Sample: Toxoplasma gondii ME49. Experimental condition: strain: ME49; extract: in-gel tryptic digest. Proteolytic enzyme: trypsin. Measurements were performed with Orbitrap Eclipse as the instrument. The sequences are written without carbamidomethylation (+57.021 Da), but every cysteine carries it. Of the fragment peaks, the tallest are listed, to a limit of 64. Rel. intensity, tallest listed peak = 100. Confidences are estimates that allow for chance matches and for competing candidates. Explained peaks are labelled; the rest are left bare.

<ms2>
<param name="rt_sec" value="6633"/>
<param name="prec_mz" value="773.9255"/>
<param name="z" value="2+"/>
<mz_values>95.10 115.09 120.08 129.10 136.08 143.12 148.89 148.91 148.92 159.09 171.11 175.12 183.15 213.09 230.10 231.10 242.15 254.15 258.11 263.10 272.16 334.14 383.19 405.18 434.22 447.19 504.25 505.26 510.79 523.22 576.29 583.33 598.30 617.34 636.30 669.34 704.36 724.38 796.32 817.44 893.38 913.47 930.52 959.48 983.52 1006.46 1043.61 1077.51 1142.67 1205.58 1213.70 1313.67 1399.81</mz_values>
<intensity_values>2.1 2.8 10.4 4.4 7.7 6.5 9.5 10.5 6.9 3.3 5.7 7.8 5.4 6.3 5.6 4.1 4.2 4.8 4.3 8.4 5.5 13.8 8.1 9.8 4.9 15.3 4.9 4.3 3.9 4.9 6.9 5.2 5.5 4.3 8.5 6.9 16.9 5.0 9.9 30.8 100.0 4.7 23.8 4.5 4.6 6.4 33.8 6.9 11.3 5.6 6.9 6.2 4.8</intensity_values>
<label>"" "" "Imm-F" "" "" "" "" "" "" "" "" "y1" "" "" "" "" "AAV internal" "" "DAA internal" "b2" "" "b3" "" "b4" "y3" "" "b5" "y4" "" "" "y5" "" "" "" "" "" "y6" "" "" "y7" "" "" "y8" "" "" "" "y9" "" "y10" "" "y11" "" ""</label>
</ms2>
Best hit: FDAAVLLLQAAMQR - 0.99
PTMs: none
Chemical formula: C69H115N19O19S
Precursor error: +1.8 ppm
Explained intensity: 39%
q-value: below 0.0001
Source protein: Tetratricopeptide repeat-containing protein (TGME49_255340, A0A125YQ18)
Location: 1178-1191
Species: Toxoplasma gondii
Neutral mass: 1545.836 Da